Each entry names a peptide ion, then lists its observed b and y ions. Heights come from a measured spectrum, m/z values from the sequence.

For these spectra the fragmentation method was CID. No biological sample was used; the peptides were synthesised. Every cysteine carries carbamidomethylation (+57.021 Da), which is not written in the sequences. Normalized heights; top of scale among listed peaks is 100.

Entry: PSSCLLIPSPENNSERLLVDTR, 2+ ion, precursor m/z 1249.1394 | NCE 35
432.155(7) [b4]
545.239(15) [b5]
603.346(4) [y5]
658.323(74) [b6]
716.430(30) [y6]
771.407(93) [b7]
815.413(11) [y14²⁺]
863.940(44) [y15²⁺]
868.460(15) [b8]
872.531(70) [y7]
891.428(11) [b16²⁺]
920.482(41) [y16²⁺]
947.970(7) [b17²⁺]
955.492(19) [b9]
977.024(26) [y17²⁺]
1001.574(19) [y8]
1004.512(22) [b18²⁺]
1033.566(33) [y18²⁺]
1054.046(7) [b19²⁺]
1088.606(19) [y9]
1111.560(15) [b20²⁺]
1113.581(26) [y19²⁺]
1157.097(74) [y20²⁺]
1162.084(37) [b21²⁺]
1181.587(44) [b11]
1200.613(96) [y21²⁺]
1202.649(85) [y10]
1295.630(7) [b12]
1316.692(93) [y11]
1409.673(7) [b13]
1542.787(26) [y13]
1625.748(33) [b15]
1629.819(11) [y14]
1726.872(100) [y15]
1781.849(30) [b16]
1839.956(26) [y16]
1894.933(15) [b17]

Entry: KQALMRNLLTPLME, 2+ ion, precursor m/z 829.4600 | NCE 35
279.101(11) [y2]
328.198(1) [b3]
392.185(2) [y3]
441.282(2) [b4]
489.238(57) [y4]
534.821(2) [b9²⁺]
572.323(3) [b5]
585.345(9) [b10²⁺]
590.285(22) [y5]
609.323(2) [y10²⁺]
633.871(9) [b11²⁺]
665.865(2) [y11²⁺]
690.413(47) [b12²⁺]
701.383(2) [y12²⁺]
703.370(3) [y6]
728.424(5) [b6]
755.933(100) [b13²⁺]
765.413(8) [y13²⁺]
816.454(1) [y7]
842.466(3) [b7]
955.551(9) [b8]
1068.635(45) [b9]
1086.598(3) [y9]
1169.682(85) [b10]
1217.638(4) [y10]
1330.722(3) [y11]
1379.819(3) [b12]
1401.759(7) [y12]
1529.818(3) [y13]

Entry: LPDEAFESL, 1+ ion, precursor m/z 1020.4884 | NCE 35
326.171(3) [b3]
348.177(2) [y3]
455.214(12) [b4]
495.245(2) [y4]
526.251(28) [b5]
566.282(3) [y5]
673.319(36) [b6]
695.325(4) [y6]
802.362(100) [b7]
810.352(1) [y7]
889.394(40) [b8]
907.404(28) [y8]

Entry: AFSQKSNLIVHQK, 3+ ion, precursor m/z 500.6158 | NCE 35
219.113(8) [b2]
256.153(2) [y4²⁺]
275.171(3) [y2]
306.145(2) [b3]
312.695(3) [y5²⁺]
369.237(2) [y6²⁺]
412.230(8) [y3]
426.259(2) [y7²⁺]
438.732(7) [b8²⁺]
469.775(3) [y8²⁺]
511.299(24) [y4]
533.822(3) [y9²⁺]
597.851(7) [y10²⁺]
613.338(5) [b11²⁺]
624.383(15) [y5]
641.367(100) [y11²⁺]
677.367(3) [b12²⁺]
714.902(4) [y12²⁺]
737.467(1) [y6]
763.373(3) [b7]
876.457(9) [b8]

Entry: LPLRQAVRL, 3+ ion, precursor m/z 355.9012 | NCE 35
211.144(2) [b2]
371.738(2) [y6²⁺]
387.271(1) [y3]
428.280(32) [y7²⁺]
476.806(100) [y8²⁺]

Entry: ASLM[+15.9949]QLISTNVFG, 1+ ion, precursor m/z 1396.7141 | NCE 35
660.339(4) [b6]
737.383(3) [y7]
773.423(20) [b7]
860.455(5) [b8]
961.502(6) [b9]
978.525(2) [y9]
1075.545(13) [b10]
1174.614(100) [b11]
1238.645(2) [y11]
1321.682(34) [b12]

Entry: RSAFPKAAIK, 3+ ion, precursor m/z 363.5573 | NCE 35
130.602(17) [y2²⁺]
147.113(19) [y1]
260.197(4) [y2]
280.153(2) [b5²⁺]
314.213(31) [y6²⁺]
315.178(38) [b3]
331.234(6) [y3]
344.200(9) [b6²⁺]
379.719(7) [b7²⁺]
402.271(37) [y4]
415.238(21) [b8²⁺]
423.266(1) [y8²⁺]
462.246(100) [b4]
466.782(3) [y9²⁺]
471.780(26) [b9²⁺]
530.366(10) [y5]
559.299(3) [b5]
627.419(12) [y6]
687.394(5) [b6]
758.431(2) [b7]

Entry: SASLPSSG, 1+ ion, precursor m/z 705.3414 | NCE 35
250.103(1) [y3]
347.156(100) [y4]
359.193(2) [b4]
456.245(2) [b5]
460.240(6) [y5]
543.277(4) [b6]
547.272(6) [y6]
630.309(14) [b7]